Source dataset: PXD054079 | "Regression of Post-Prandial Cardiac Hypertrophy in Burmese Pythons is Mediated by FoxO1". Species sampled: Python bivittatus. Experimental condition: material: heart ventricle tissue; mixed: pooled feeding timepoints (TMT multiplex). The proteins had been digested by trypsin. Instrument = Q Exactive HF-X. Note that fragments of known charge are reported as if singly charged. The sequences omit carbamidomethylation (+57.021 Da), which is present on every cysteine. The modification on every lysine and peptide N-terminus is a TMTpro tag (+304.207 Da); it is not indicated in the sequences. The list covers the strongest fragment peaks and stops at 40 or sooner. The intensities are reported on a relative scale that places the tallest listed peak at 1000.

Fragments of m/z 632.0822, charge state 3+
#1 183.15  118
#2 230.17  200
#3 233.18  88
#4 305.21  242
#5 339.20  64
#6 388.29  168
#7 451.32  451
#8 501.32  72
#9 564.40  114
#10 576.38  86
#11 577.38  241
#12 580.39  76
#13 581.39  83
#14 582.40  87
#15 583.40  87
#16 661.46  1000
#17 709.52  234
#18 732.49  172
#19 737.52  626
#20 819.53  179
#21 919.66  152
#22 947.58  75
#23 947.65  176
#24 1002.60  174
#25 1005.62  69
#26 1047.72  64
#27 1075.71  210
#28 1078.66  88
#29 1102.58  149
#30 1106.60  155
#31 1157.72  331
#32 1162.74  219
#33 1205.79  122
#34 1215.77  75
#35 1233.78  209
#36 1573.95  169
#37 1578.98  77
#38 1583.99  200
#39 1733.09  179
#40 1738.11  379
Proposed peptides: {"KPIQSAPLK": 0.99}
Elemental formula: C69[13C]21H155N15[15N]6O21
Calculated mass: 1893.2233 Da
Error: +0.8 ppm
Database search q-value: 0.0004
Protein's organism: Python bivittatus
Measured neutral mass: 1893.225 Da
Assignments: 451.32 [y1]; 564.40 [y2]; 661.46 [y3]; 732.49 [y4]; 819.53 [y5]; 947.58 [y6]; 1157.72 [y8]; 737.52 [b1]; 947.65 [b3]; 1075.71 [b4]; 1162.74 [b5]; 1233.78 [b6]; 1215.77 [b6-H2O]; 709.52 [a1]; 919.66 [a3]; 1047.72 [a4]; 1205.79 [a6]; 339.20 [internal-PIQ]; 305.21 [cleaved tag]